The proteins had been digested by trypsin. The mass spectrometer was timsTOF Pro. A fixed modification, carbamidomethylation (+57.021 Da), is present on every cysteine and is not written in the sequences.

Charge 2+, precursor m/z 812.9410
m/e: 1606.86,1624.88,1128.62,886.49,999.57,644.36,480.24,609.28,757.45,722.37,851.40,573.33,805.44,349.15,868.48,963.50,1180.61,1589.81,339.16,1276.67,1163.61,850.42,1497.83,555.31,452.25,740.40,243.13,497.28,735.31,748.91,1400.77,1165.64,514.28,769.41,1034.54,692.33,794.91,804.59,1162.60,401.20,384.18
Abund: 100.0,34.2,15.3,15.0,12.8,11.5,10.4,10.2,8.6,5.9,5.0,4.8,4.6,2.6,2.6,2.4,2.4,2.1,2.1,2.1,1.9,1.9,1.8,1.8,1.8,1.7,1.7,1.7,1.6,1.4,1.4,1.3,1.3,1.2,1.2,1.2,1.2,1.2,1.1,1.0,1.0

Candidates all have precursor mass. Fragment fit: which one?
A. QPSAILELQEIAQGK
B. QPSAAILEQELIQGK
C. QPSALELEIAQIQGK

Best fit: C

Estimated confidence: high, 99%
Peak identities:
- 243.13: int. LE
- 384.18: b(4)
- 401.20: int. SALE
- 480.24: b(5)-NH3
- 573.33: y(5)
- 609.28: b(6)-NH3
- 644.36: y(6)
- 722.37: b(7)-NH3
- 740.40: y(14)-NH3²⁺
- 748.91: y(14)²⁺
- 757.45: y(7)
- 850.42: b(8)-H2O
- 851.40: b(8)-NH3
- 868.48: y(8)-H2O
- 886.49: y(8)
- 963.50: b(9)-H2O
- 999.57: y(9)
- 1034.54: b(10)-H2O
- 1128.62: y(10)
- 1162.60: b(11)-H2O
- 1163.61: b(11)-NH3
- 1180.61: b(11)
- 1276.67: b(12)-NH3
- 1624.88: precursor